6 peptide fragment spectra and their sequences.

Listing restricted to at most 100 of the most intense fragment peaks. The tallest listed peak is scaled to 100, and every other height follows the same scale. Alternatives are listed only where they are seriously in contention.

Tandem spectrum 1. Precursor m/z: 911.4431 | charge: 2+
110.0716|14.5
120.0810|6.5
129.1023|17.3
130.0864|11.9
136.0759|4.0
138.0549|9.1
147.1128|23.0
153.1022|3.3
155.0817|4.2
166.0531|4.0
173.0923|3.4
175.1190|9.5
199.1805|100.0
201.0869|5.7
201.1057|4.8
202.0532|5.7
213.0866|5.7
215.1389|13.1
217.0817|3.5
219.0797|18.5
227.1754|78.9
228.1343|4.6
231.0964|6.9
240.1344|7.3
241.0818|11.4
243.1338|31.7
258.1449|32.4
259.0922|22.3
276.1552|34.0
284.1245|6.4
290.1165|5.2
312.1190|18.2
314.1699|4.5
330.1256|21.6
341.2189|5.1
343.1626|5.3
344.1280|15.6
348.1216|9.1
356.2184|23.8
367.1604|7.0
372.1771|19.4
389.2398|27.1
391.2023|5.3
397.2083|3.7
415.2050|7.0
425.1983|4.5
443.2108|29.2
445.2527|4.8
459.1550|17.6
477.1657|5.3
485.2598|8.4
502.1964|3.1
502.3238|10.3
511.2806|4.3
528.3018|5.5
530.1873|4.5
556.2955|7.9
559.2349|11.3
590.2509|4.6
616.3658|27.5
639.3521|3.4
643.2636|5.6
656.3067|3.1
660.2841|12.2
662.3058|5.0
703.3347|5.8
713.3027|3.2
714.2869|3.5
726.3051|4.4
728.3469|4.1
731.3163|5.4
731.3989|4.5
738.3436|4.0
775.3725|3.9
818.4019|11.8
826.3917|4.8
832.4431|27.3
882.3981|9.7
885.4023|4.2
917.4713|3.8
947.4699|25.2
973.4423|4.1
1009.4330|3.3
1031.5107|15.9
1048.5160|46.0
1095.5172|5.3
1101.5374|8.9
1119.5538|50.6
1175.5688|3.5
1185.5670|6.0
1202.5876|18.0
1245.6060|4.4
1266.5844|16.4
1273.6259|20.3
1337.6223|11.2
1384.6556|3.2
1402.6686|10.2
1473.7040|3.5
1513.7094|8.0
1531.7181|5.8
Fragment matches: y1 = 147.11; y2 = 276.16; y3 = 389.24; y4 = 502.32; y5 = 616.37; y6 = 731.40; y7 = 832.44; y8 = 947.47; y9 = 1048.52; y10 = 1119.55; y11 = 1266.58; y12 = 1337.62; b2 = 227.18; b3 = 356.22; b4 = 485.26; b5 = 556.30; b6 = 703.33; y1-18 = 129.10; y1-17 = 130.09; y2-18 = 258.14; y10-18 = 1101.54; y11-64 = 1202.59; y12-64 = 1273.63; y13-64 = 1402.67; y14-64 = 1531.72; a2 = 199.18; a5 = 528.30; int(AT-18) = 155.08; int(AT) = 173.09; int(EA) = 201.09; int(LE-28) = 215.14; int(TD) = 217.08; int(AM[+15.9949]) = 219.08; int(NL) = 228.13; int(EE-28) = 231.10; int(EE-18) = 241.08; int(LE) = 243.13; int(EE) = 259.09; int(AM[+15.9949]A) = 290.12; int(NLI) = 341.22; int(DNL) = 343.16; int(EAM[+15.9949]) = 348.12; int(LEE) = 372.18; int(LEEA) = 443.21; int(EEAM[+15.9949]) = 477.17
Match: ILEEAM[+15.9949]ATDTDNLIEK, probability 0.99
Precursor error: +0.2 ppm
Explained intensity: 70%
Measured neutral mass: 1820.872 Da

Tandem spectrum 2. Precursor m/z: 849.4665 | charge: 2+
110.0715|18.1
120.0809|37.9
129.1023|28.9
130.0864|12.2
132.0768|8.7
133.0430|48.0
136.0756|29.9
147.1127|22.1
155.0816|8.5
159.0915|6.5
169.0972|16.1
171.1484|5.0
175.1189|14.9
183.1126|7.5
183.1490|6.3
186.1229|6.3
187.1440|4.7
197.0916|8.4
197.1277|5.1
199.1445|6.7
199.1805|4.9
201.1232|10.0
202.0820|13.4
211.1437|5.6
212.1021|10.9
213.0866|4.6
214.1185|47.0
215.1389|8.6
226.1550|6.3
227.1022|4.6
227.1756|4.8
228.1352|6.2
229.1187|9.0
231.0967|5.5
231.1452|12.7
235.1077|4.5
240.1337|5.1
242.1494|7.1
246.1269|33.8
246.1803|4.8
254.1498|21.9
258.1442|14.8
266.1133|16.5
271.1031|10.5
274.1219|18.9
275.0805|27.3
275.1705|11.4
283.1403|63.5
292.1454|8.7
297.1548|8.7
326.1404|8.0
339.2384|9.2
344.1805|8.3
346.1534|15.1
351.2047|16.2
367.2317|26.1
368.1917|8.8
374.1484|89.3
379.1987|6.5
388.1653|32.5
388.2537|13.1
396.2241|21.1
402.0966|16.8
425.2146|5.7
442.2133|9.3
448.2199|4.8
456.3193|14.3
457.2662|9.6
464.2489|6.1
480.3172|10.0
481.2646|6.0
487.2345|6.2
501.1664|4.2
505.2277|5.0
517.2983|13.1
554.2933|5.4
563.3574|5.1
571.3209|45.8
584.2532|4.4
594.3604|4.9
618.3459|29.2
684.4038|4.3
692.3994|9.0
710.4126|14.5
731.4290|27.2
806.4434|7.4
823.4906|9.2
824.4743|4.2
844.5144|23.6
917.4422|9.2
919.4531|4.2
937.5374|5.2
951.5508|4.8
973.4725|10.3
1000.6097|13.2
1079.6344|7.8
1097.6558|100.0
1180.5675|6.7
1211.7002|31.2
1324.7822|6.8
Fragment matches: y1 = 147.11; y2 = 275.17; y3 = 388.25; y4 = 517.30; y5 = 618.35; y6 = 731.43; y7 = 844.51; y9 = 1000.61; y10 = 1097.66; y11 = 1211.70; y12 = 1324.78; b2 = 214.12; b3 = 374.15; b4 = 487.23; y1-18 = 129.10; y1-17 = 130.09; y2-17 = 258.14; b2-17 = 197.09; b5-17 = 584.25; a2 = 186.12; a3 = 346.15; int(PGV) = 254.15; int(LTE) = 344.18; int(PGVI) = 367.23; int(NPGV) = 368.19; int(NC[+57.0215]I) = 388.17; int(ILTE) = 457.27; int(PGVIL) = 480.32; immonium C(cam) = 133.04
Match: VNC[+57.0215]INPGVILTELQK, probability 0.99
Precursor error: +0.2 ppm
Explained intensity: 47%
Measured neutral mass: 1696.918 Da

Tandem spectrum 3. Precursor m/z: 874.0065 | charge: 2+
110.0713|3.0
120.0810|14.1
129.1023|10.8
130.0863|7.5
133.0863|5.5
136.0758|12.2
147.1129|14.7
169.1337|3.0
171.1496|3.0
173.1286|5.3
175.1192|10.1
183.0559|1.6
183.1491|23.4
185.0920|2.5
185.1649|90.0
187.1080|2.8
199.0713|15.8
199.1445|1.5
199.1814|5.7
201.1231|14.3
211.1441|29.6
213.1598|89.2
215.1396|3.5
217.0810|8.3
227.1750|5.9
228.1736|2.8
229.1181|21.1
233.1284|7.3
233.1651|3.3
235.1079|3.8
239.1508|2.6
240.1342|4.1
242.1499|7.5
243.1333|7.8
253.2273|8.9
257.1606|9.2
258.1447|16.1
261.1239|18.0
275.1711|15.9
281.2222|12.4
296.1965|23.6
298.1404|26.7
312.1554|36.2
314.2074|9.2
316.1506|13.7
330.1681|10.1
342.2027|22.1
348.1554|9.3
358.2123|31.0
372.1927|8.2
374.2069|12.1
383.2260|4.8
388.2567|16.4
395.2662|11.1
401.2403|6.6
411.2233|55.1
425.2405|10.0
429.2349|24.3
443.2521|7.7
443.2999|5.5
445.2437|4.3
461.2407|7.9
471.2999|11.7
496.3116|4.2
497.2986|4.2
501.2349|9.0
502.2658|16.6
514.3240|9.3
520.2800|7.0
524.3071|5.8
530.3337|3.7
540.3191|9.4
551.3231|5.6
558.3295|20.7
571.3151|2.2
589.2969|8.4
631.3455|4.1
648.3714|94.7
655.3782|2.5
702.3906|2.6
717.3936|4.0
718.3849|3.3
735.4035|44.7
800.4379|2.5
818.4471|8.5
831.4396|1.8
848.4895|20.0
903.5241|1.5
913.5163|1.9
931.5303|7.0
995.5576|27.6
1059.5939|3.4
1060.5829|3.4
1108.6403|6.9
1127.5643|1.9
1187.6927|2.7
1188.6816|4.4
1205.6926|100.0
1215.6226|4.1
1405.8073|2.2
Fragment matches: y1 = 147.11; y2 = 275.17; y3 = 388.26; y4 = 551.32; y5 = 648.37; y6 = 735.40; y7 = 848.49; y8 = 995.56; y9 = 1108.64; y10 = 1205.69; y12 = 1405.81; b2 = 213.16; b3 = 342.20; b4 = 429.23; y1-18 = 129.10; y1-17 = 130.09; y2-18 = 257.16; y2-17 = 258.14; y5-17 = 631.35; y6-18 = 717.39; y10-18 = 1187.69; b4-18 = 411.22; b5-18 = 524.31; a2 = 185.16; a3 = 314.21; a4 = 401.24; int(SL-28) = 173.13; int(LP-28) = 183.15; int(SP) = 185.09; int(ES-18) = 199.07; int(SL) = 201.12; int(LP) = 211.14; int(ES) = 217.08; int(VE) = 229.12; int(PY-28) = 233.13; int(LQ) = 242.15; int(PY) = 261.12; int(VES-18) = 298.14; int(ESL-18) = 312.16; int(VES) = 316.15; int(ESL) = 330.17; int(SPY) = 348.16; int(PLF) = 358.21; int(PYL) = 374.21; int(FLSP) = 445.24; int(LSPY) = 461.24; int(LPLF) = 471.30; int(PYLQ) = 502.27; int(PLFLS) = 558.33; int(PLFLSP) = 655.38; immonium F = 120.08; immonium Y = 136.08
Match: IVESLPLFLSPYLQK, probability 0.99
Precursor error: +1.0 ppm
Explained intensity: 80%
Measured neutral mass: 1745.998 Da

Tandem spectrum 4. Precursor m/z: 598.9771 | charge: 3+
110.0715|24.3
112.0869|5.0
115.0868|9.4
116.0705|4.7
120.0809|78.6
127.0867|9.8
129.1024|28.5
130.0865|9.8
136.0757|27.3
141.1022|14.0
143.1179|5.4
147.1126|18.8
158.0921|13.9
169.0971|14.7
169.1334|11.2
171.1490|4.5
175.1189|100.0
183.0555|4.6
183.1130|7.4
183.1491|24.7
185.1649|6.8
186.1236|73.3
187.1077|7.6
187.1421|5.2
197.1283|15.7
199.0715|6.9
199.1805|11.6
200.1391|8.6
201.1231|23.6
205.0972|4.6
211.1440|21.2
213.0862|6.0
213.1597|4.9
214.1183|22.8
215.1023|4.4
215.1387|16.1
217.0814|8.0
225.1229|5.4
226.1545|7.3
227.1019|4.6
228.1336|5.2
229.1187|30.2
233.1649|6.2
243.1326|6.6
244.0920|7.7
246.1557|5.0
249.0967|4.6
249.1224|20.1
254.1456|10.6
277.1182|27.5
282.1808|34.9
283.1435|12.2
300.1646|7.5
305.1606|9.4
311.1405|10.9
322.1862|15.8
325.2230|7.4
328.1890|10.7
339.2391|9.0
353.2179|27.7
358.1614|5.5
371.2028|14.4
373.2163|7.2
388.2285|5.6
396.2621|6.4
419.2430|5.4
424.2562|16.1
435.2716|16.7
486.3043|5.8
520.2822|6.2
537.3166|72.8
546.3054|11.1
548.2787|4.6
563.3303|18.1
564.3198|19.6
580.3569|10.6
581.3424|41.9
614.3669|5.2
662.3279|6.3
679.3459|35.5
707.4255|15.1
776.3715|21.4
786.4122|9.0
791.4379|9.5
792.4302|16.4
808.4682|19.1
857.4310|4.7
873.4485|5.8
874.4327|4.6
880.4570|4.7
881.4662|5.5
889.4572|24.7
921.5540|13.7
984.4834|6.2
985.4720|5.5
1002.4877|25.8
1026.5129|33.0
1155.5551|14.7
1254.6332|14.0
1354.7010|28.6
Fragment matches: y1 = 175.12; y3 = 419.24; y5 = 662.33; y6 = 776.37; y7 = 889.46; y8 = 1026.51; y9 = 1155.56; y10 = 1254.63; b2 = 214.12; y1-17 = 158.09; a2 = 186.12; int(VVE) = 328.19; immonium H = 110.07; immonium R-17 = 112.09
Match: NVVEVVEHINNEMLR, probability 0.99
Precursor error: +0.0 ppm
Explained intensity: 24%
Measured neutral mass: 1793.909 Da

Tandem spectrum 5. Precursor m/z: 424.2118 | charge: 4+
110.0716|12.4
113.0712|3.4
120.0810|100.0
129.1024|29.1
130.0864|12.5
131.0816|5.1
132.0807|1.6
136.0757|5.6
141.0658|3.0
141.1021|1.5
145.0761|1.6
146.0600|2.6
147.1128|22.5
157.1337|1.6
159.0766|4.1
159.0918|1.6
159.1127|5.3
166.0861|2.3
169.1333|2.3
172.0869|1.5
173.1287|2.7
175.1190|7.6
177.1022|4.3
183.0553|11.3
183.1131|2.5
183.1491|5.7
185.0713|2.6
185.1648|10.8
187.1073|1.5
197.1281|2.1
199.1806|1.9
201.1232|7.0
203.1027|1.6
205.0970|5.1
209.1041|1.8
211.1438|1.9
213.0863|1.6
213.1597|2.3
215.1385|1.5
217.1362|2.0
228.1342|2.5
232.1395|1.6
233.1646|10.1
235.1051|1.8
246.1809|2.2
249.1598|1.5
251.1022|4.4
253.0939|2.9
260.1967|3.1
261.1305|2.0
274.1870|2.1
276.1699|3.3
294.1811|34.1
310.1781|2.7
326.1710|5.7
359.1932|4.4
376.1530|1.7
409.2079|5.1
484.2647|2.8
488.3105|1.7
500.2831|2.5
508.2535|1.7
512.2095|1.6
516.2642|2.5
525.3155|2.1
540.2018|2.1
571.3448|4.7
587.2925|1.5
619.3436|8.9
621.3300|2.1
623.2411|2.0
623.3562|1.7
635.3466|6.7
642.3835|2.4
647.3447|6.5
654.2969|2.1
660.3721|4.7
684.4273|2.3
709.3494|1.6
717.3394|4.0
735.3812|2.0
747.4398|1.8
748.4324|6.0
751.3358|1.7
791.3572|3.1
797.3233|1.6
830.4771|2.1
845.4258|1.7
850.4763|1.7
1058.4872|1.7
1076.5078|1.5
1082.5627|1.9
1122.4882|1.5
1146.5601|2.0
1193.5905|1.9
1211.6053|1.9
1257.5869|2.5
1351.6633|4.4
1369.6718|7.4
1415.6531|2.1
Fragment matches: y1 = 147.11; y2 = 294.18; y3 = 409.21; y5 = 619.34; y5^2 = 310.18; y6 = 747.44; y9 = 1146.56; y12^2 = 717.34; y1-18 = 129.10; y1-17 = 130.09; y2-18 = 276.17; y7-64 = 830.48; y9-64 = 1082.56; y10-64 = 1211.61; y10-18 = 1257.59; y12-64 = 1369.67; y12-18 = 1415.65; a2 = 233.16; int(GT-28) = 131.08; int(GT-18) = 141.07; int(GT) = 159.08; int(FG-28) = 177.10; int(PI-28) = 183.15; int(FG) = 205.10; int(PI) = 211.14; int(DH) = 253.09; int(PID) = 326.17; immonium H = 110.07; immonium F = 120.08
Match: IFGTEDHM[+15.9949]KPIDFK, probability 0.99
Precursor error: -0.0 ppm
Explained intensity: 60%
Measured neutral mass: 1692.818 Da

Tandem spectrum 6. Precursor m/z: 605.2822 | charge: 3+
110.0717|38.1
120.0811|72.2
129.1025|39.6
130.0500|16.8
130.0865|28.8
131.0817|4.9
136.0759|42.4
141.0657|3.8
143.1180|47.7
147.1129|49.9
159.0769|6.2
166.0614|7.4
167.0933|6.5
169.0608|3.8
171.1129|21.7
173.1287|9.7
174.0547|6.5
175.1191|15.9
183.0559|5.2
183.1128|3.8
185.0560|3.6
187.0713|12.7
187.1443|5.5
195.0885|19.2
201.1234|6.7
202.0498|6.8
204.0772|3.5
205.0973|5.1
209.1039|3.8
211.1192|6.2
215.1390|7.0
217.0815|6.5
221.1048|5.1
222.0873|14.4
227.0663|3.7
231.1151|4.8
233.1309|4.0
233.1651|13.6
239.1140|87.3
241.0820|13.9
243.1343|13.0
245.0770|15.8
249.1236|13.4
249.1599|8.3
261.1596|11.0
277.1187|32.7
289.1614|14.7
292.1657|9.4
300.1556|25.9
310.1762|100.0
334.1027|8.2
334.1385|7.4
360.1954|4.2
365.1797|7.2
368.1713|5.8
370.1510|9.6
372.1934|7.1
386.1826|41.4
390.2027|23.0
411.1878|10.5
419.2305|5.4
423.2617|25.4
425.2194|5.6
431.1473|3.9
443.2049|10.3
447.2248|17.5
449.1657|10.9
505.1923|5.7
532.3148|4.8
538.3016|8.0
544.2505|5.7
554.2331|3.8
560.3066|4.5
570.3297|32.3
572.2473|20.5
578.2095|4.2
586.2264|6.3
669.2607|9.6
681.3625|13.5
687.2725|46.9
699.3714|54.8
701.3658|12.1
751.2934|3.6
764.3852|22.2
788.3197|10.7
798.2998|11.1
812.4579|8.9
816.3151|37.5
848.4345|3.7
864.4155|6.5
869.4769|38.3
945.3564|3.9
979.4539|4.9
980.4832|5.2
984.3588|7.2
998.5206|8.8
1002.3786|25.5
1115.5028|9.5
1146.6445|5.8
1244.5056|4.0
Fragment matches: y1 = 147.11; y2 = 310.18; y3 = 423.26; y4 = 570.33; y5 = 699.37; y6 = 812.46; y7 = 869.48; y8 = 998.52; b2 = 239.11; b3 = 386.18; b4 = 443.20; b5 = 572.25; b6 = 687.27; b7 = 816.32; b8 = 945.36; b9 = 1002.38; b11 = 1244.51; y1-18 = 129.10; y1-17 = 130.09; y2-18 = 292.17; y5-18 = 681.36; b2-18 = 221.10; b3-18 = 368.17; b5-18 = 554.23; b6-18 = 669.26; b7-18 = 798.30; a2 = 211.12; a5 = 544.25; a7 = 788.32; int(GI-28) = 143.12; int(GE-28) = 159.08; int(GE-18) = 169.06; int(GI) = 171.11; int(GE) = 187.07; int(FG) = 205.10; int(IE-28) = 215.14; int(ED-28) = 217.08; int(ED-18) = 227.07; int(FI-28) = 233.17; int(IE) = 243.13; int(ED) = 245.08; int(EF-28) = 249.12; int(FI) = 261.16; int(EF) = 277.12; int(EGI) = 300.16; int(FGE) = 334.14; int(IEF-18) = 372.19; int(IEF) = 390.20; int(GIEF) = 447.22; int(FGED) = 449.17; immonium H = 110.07; immonium F = 120.08; immonium Y = 136.08
Match: THFGEDEEGIEFIYK, probability 0.99
Precursor error: +2.3 ppm
Explained intensity: 77%
Measured neutral mass: 1812.825 Da

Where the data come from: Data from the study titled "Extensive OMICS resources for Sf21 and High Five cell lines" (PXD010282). The study's record names Spodoptera frugiperda and Trichoplusia ni. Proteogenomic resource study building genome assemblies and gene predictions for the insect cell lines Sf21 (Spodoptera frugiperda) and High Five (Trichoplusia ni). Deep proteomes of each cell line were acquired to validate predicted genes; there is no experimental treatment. The proteins were cleaved with trypsin. Fragment m/z values are singly charged equivalents where a charge could be assigned, and as recorded otherwise.